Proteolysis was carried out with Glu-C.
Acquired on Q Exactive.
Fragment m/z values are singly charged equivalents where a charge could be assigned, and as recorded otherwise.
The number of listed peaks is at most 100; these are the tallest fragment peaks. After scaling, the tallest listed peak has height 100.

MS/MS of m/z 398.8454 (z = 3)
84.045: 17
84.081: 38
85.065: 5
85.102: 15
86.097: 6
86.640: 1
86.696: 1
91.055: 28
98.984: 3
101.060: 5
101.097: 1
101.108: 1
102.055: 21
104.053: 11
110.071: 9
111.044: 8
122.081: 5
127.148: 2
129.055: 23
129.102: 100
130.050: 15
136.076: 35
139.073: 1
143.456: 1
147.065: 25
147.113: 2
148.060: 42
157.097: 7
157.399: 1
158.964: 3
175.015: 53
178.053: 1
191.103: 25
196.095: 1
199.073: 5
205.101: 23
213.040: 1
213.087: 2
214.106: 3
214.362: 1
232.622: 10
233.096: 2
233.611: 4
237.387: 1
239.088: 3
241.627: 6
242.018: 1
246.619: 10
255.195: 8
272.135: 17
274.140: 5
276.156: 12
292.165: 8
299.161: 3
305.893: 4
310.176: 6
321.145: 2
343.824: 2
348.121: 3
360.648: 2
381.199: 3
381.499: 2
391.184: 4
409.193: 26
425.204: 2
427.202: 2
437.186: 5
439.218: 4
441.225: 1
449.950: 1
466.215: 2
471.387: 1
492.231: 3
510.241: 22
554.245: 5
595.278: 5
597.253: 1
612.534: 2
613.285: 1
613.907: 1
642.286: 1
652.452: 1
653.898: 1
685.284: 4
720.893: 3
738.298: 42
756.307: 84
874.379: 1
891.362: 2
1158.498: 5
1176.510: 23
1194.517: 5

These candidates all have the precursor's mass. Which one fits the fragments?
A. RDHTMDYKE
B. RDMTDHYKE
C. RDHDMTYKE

A (RDHTMDYKE).

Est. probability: 0.99
Fragment ions: 148.06 [y1], 276.16 [y2], 439.22 [y3], 554.25 [y4], 685.28 [y5], 272.14 [b2], 409.19 [b3], 205.10 [b3(2+)], 510.24 [b4], 321.15 [b5(2+)], 756.31 [b6], 130.05 [y1-H2O], 391.18 [b3-H2O], 196.10 [b3-H2O(2+)], 492.23 [b4-H2O], 246.62 [b4-H2O(2+)], 738.30 [b6-H2O], 381.20 [a3], 1194.52 [p], 233.10 [internal-TM], 292.17 [internal-YK], 348.12 [internal-TMD], 84.05 [imm. E-H2O], 84.08 [imm. K-NH3], 101.11 [imm. K], 102.06 [imm. E], 104.05 [imm. M], 110.07 [imm. H], 136.08 [imm. Y]